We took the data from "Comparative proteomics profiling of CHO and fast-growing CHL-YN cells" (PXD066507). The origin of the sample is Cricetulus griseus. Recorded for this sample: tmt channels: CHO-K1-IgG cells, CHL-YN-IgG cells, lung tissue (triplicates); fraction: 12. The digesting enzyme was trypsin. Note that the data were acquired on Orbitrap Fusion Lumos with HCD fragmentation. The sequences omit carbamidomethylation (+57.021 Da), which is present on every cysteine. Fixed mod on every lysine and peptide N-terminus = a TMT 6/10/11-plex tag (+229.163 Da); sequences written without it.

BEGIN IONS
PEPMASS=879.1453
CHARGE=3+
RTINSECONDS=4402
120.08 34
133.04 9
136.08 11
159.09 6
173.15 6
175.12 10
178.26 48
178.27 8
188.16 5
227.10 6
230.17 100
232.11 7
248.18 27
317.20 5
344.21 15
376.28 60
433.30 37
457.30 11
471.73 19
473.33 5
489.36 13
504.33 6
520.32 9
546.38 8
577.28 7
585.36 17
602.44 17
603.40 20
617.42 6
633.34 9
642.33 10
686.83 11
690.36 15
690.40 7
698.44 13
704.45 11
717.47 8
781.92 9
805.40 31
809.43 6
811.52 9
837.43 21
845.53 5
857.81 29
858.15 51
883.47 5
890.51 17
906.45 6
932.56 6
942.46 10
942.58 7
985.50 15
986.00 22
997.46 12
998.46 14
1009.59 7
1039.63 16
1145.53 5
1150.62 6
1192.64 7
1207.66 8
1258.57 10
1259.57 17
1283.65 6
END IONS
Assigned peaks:
y1 +K 376.28
y2 +I 489.36
y3 +I 602.44
y4 +D 717.47
y5 +Q 845.53
y6 +S 932.56
y8 +EM 1192.64
y11++ +RVD 781.92
b1 +N 344.21
b2 +L 457.30
b3 +Q 585.36
b4 +L 698.44
b5 +L 811.52
b7-CH4SO 1009.59
precursor-CH4SO+++ 857.81
whole tag 230.17
precursor-CH4SO+++ isotope 858.15
Shortlist:
1) NLQLLM(+15.99)DRVDEMSQDIIK | 0.95
Error: +0.5 ppm
Bond coverage: 13 of 17
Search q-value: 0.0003
Measured neutral mass: 2634.414 Da
Stretches of unproven order: M6-D7, R8-D10, E11-M12
Another precursor seems to contribute: TMDIDHILDWQPPEVIQK/3 at m/z 879.48, with y2 504.33, b3 577.28, y3 617.42, b5 805.40, b6 942.46, y6 942.58, y7 1039.63, b9 1283.65